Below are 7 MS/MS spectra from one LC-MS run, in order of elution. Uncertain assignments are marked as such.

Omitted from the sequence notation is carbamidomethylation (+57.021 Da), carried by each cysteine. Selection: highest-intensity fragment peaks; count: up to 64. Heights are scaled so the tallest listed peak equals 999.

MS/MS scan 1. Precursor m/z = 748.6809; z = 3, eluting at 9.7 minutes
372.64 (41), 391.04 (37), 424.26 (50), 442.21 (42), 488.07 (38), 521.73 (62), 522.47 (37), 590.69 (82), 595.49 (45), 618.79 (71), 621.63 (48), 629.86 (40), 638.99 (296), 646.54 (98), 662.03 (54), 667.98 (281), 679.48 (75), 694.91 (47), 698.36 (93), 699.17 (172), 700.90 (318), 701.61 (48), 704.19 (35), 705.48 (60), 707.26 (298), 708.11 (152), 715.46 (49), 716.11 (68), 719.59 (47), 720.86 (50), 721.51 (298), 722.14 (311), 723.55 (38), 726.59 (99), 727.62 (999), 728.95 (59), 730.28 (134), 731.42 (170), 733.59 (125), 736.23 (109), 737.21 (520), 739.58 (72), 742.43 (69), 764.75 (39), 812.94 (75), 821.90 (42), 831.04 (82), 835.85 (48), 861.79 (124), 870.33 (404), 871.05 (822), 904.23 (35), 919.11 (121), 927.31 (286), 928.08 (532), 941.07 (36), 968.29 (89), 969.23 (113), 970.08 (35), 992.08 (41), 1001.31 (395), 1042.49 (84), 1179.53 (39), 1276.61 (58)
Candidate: GSVM(+15.99)NPNDHPHGGGEGKS(+27.99)PIGR (0.85)
Elemental formula: C91H142N32O33S
Calculated monoisotopic mass: 2243.0138 Da
Intensity explained: 34%
Protein: Large ribosomal subunit protein uL2 (rplB, A0A2T5IPC1)
Taxon: Trichococcus patagoniensis
Order taken from the database: G1-S2, N7-D8, G12-E15, G16-S18, P19-R22
Peak labels: 442.21 [y4], 742.43 [y7], 1042.49 [y11], 521.73 [y11^2+], 1179.53 [y12], 590.69 [y12^2+], 1276.61 [y13], 638.99 [y13^2+], 707.26 [y14^2+], 821.90 [y16^2+], 870.33 [y17^2+], 927.31 [y18^2+], 1001.31 [y19^2+], 667.98 [y19^3+], 700.90 [y20^3+], 391.04 [b4], 968.29 [b9], 424.26 [y4-H2O], 698.36 [b7-H2O or y14-H2O^2+], 699.17 [b7-NH3 or y14-NH3^2+]

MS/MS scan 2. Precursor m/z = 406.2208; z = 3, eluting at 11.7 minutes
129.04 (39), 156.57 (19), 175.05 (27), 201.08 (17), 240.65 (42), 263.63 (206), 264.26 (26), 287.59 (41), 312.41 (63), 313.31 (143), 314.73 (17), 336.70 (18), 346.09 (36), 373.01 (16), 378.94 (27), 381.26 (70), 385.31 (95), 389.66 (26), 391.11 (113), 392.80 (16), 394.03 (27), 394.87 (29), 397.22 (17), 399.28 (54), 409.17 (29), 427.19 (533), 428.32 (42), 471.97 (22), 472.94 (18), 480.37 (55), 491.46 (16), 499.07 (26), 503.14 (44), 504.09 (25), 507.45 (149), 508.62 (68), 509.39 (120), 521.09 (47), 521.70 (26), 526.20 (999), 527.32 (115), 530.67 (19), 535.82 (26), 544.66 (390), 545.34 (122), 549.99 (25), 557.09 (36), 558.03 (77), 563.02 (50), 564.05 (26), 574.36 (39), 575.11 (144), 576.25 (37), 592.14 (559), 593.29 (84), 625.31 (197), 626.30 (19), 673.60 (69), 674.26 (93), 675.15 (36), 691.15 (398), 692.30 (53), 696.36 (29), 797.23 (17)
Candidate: KAGYTAVVS(+27.99)HR (0.90)
Elemental formula: C53H85N17O16
Calculated monoisotopic mass: 1215.6360 Da
Intensity explained: 69%
Protein: Enolase (eno, A0A2T5IN80)
Taxon: Trichococcus patagoniensis
Order taken from the database: G3-Y4, S9-H10
Peak labels: 175.05 [y1], 427.19 [y3], 526.20 [y4], 263.63 [y4^2+], 625.31 [y5], 313.31 [y5^2+], 696.36 [y6], 399.28 [y7^2+], 509.39 [y9^2+], 544.66 [y10^2+], 521.09 [b5], 592.14 [b6], 691.15 [b7], 521.70 [b10^2+], 409.17 [y3-H2O], 674.26 [b7-NH3], 428.32 [y3 iso1], 527.32 [y4 iso1], 593.29 [b6 iso1], 626.30 [y5 iso1], 675.15 [b7-NH3 iso1], 692.30 [b7 iso1]

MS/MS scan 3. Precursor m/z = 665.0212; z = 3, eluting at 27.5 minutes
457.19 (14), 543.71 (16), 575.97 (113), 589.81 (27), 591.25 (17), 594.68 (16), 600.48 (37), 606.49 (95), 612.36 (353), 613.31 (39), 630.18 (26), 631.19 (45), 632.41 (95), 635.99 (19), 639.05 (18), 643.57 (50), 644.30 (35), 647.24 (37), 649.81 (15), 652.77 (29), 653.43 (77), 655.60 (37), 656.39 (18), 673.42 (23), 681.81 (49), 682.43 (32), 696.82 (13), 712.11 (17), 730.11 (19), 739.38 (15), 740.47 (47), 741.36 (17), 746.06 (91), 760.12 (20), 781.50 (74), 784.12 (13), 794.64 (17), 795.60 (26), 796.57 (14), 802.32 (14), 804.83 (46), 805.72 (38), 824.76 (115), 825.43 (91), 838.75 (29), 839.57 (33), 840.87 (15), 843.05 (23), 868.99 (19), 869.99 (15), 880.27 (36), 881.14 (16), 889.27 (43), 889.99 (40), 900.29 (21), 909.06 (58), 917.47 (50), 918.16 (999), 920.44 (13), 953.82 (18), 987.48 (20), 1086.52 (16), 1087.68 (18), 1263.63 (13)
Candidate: SAGT(+27.99)SAQVLGQEGKYTLVR (0.45); alternatively SAGTS(+27.99)AQVLGQEGKYTLVR (0.40)
Protein: Large ribosomal subunit protein uL2 (rplB, A0A2T5IPC1)
Taxon: Trichococcus patagoniensis
Peak labels, taking the likeliest candidate: 575.97 [y10^2+], 632.41 [y11^2+], 681.81 [y12^2+], 746.06 [y13^2+], 781.50 [y14^2+], 824.76 [y15^2+], 918.16 [y17^2+], 612.36 [y17^3+], 631.19 [b7], 900.29 [b10], 606.49 [y17-H2O^3+]

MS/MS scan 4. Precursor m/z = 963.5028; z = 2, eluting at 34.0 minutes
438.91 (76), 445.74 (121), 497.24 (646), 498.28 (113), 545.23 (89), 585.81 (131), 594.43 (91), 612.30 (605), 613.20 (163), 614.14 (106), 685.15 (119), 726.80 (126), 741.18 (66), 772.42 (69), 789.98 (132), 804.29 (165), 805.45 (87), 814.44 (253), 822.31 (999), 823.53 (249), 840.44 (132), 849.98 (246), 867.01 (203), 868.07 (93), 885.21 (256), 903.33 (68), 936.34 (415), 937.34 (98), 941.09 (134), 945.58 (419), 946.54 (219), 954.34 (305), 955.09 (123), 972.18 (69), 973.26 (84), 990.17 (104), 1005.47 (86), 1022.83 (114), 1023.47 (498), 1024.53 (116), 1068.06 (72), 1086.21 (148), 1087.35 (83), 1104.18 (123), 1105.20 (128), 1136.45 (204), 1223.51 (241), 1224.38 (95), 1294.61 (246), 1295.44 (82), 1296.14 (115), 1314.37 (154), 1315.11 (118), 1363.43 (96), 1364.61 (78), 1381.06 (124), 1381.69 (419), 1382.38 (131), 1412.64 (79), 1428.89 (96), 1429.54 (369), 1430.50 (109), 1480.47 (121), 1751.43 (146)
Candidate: NIAFVSASLSNPIN(+0.98)GQHR (0.95)
Elemental formula: C83H132N26O27
Calculated monoisotopic mass: 1924.9755 Da
Intensity explained: 61%
Protein: Catabolite control protein A (C8U37_109115, A0A2T5IKK2)
Taxon: Trichococcus patagoniensis
Order taken from the database: N1-I2, P12-N14, G15-R18
Peak labels: 497.24 [y4], 822.31 [y7], 936.34 [y8], 1023.47 [y9], 1136.45 [y10], 1223.51 [y11], 1294.61 [y12], 1381.69 [y13], 1480.47 [y14], 741.18 [y14^2+], 814.44 [y15^2+], 849.98 [y16^2+], 545.23 [b5], 903.33 [b9], 1429.54 [b14], 804.29 [y7-H2O], 1005.47 [y9-H2O], 685.15 [b7-H2O], 772.42 [b8-H2O], 972.18 [b10-H2O], 973.26 [b10-NH3], 1412.64 [b14-NH3], 612.30 [y5 or y11^2+], 954.34 [precursor-H2O^2+], 498.28 [y4 iso1], 805.45 [y7-H2O iso1], 937.34 [y8 iso1], 1024.53 [y9 iso1], 1224.38 [y11 iso1], 1295.44 [y12 iso1], 1430.50 [b14 iso1]

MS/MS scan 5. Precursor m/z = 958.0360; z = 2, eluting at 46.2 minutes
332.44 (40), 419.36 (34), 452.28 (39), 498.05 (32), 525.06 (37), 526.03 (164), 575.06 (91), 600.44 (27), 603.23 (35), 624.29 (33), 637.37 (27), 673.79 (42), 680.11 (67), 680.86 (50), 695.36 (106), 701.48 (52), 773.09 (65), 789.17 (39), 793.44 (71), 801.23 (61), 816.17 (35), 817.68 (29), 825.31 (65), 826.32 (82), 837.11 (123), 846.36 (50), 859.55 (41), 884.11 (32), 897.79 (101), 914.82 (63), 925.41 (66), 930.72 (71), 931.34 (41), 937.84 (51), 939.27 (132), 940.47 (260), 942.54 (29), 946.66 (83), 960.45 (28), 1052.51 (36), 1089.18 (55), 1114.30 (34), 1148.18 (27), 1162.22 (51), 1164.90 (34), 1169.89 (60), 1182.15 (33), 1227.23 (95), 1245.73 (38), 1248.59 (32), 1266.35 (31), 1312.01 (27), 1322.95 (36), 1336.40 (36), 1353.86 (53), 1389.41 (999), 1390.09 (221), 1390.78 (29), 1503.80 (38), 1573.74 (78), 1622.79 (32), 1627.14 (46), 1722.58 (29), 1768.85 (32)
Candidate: IVQ(+0.98)ALPTINYLIENNAK (0.90)
Elemental formula: C87H143N21O27
Calculated monoisotopic mass: 1914.0462 Da
Intensity explained: 39%
Protein: Phosphoglycerate kinase (pgk, A0A2T5IN96)
Taxon: Trichococcus patagoniensis
Order taken from the database: I1-Q3, A4-L5, P6-I8, N9-Y10, E13-A16
Peak labels: 575.06 [y5], 801.23 [y7], 1389.41 [y12], 695.36 [y12^2+], 1573.74 [y14], 526.03 [b5], 837.11 [b8], 1114.30 [b10], 1227.23 [b11], 1768.85 [b16], 498.05 [a5]

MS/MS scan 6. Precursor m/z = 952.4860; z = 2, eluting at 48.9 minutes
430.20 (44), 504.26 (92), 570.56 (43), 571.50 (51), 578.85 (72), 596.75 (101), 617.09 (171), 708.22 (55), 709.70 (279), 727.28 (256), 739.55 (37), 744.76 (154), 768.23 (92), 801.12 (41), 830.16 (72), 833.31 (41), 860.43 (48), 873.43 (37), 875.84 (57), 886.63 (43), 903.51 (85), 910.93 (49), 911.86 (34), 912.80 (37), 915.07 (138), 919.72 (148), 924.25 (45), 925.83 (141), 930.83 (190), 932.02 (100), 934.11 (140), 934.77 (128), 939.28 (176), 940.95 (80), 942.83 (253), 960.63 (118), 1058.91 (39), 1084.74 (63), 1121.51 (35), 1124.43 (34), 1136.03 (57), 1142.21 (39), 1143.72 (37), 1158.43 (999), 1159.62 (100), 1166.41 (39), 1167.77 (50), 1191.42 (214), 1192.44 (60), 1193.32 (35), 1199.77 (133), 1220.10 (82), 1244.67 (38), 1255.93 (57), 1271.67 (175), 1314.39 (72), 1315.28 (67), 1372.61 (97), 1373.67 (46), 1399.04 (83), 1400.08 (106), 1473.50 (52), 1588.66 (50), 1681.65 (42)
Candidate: QWDTTLPLAM(+15.99)IIGNEGK with an M+1 precursor (0.65)
Peak labels: 504.26 [y5], 617.09 [y6], 1158.43 [y11], 1271.67 [y12], 1372.61 [y13], 1588.66 [y15], 860.43 [y8-NH3], 727.28 [b6-H2O], 1681.65 [b15-H2O], 942.83 [precursor-H2O^2+], 1159.62 [y11 iso1], 1373.67 [y13 iso1]

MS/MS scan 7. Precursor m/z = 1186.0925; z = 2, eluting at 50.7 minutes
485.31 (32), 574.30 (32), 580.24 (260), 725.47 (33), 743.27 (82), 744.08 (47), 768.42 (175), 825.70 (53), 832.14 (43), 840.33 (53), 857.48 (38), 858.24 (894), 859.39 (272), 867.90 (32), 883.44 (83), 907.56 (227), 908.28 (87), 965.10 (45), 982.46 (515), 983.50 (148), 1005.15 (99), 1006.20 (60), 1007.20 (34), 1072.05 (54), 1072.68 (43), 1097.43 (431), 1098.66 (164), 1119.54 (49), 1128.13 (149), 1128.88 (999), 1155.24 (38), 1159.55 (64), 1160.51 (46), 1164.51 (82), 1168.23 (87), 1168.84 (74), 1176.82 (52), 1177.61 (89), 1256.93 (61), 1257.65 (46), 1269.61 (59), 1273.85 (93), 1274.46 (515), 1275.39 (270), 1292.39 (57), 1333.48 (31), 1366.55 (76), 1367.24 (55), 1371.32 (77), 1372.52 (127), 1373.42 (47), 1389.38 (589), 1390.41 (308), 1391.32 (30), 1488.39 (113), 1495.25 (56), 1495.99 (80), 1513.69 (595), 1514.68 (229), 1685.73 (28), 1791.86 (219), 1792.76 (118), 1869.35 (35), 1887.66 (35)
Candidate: no peptide assigned

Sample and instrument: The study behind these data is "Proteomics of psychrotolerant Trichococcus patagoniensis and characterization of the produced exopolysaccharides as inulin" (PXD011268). The biological material was derived from Trichococcus patagoniensis. For digestion, trypsin was used. How were the spectra acquired? On LTQ Orbitrap, using CID. Low-resolution MS/MS; allow 0.5 m/z on fragment masses.